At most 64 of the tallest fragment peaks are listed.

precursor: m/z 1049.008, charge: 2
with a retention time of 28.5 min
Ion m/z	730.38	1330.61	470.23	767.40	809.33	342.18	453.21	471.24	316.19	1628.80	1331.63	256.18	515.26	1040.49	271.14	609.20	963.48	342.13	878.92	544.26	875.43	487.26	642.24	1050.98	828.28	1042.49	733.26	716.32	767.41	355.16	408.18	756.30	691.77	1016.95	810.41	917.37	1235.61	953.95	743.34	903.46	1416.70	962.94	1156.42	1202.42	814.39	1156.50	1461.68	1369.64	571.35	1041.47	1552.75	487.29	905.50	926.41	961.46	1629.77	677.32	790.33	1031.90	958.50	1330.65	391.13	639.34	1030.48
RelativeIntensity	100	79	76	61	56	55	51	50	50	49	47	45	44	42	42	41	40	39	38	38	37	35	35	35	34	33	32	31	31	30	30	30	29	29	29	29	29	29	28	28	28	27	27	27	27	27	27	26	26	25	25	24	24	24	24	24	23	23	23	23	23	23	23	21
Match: VGNAQPSLPDC[+57.0215]LDAGDLAQR
Probability: 90%
Mods: carbamidomethylation on C11 | Bond coverage: 6 of 19 | Protein match: EH domain-binding protein 1-like protein 1 (Ehbp1l1, Q99MS7) | Protein positions: 1336-1355 | Protein's organism: Mus musculus | Precursor neutral mass: 2096.001 Da
Peak annotations: 730.38 y(7); 1330.61 y(12); 470.23 b(5); 342.18 b(4); 453.21 b(5)-NH3; 1040.49 p-NH3++; 271.14 b(3); 767.41 b(8); 814.39 y(15)++; 961.46 b(10)-H2O; 958.50 y(9)

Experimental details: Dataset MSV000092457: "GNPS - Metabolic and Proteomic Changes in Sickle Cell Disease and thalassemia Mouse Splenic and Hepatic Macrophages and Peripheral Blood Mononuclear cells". The sample was taken from Mus musculus. Recorded for this sample: material: spleen macrophages; health: beta-thalassemia; genotype: Hbbth3/+ (heterozygous beta1/beta2 globin deletion). Digestion enzyme: trypsin. Data acquired on timsTOF Pro 2.